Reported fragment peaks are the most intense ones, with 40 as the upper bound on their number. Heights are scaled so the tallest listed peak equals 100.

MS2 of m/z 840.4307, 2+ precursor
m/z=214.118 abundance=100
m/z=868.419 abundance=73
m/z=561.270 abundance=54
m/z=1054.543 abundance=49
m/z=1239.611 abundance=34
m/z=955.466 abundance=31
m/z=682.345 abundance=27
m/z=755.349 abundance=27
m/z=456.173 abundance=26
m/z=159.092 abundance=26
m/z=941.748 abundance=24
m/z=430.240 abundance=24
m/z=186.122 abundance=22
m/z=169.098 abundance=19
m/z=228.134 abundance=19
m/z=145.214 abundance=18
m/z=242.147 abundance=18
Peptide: VNINGGAVSLGHPIGMSG, 0.90
Molecular formula: C71H118N22O23S
Intensity explained: 57%
Source protein: Acetyl-CoA acetyltransferase, mitochondrial (ACAT1, Q29RZ0)
Protein's organism: Bos taurus
Observed mass: 1678.847 Da
Peptide ends: one end was not made by the enzyme
Matched peaks:
a2	186.122
b2	214.118
NI internal	228.134
y6	561.270
y8	755.349
y10	955.466
y11	1054.543
y14	1239.611

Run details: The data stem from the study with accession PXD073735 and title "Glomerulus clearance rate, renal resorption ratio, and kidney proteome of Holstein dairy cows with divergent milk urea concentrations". Organism(s): Bos taurus. Conditions of this sample: strain: German Holstein; material: kidney cortex and medulla; medium: total mixed ration, 15% crude protein. Enzymatic digestion was performed using trypsin. Data acquired on Q Exactive HF.